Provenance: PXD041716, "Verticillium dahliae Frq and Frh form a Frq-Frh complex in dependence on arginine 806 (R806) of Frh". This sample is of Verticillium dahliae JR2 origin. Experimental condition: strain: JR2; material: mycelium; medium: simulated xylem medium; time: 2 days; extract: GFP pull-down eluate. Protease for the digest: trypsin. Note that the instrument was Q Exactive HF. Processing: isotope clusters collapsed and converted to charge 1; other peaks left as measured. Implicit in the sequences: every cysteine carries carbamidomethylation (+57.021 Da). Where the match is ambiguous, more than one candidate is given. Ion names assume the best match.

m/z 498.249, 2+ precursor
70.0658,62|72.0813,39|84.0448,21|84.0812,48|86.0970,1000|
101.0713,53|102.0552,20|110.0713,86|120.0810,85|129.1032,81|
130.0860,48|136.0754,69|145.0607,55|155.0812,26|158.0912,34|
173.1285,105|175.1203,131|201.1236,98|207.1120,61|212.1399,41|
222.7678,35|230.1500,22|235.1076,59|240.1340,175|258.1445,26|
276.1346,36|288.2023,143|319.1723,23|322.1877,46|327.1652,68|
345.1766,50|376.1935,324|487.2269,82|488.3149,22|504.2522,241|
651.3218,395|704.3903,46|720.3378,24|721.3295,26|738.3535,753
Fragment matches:
175.12,y1 +R
319.17,y3 +SG
376.19,y4 +G
504.25,y5 +Q
651.32,y6 +F
738.35,y7 +S
145.06,b2 +GS
258.14,b3 +I
345.18,b4 +S
158.09,y1-NH3
487.23,y5-NH3
720.34,y7-H2O
721.33,y7-NH3
240.13,b3-H2O
327.17,b4-H2O
230.15,a3
173.13,internal SI-CO
201.12,internal SI
207.11,internal SF-CO
235.11,internal SF
276.13,internal FQ
84.04,Imm-Q-NH3
86.10,Imm-L/I
101.07,Imm-Q
120.08,Imm-F
Sequences that fit:
- GSISFQGSGR - secure, 99%
Molecular formula: C41H66N14O15
Theoretical neutral mass: 994.4832 Da
Intensity explained: 83%
Measured neutral mass: 994.483 Da
Stretches of unproven order: G1-S2, S8-G9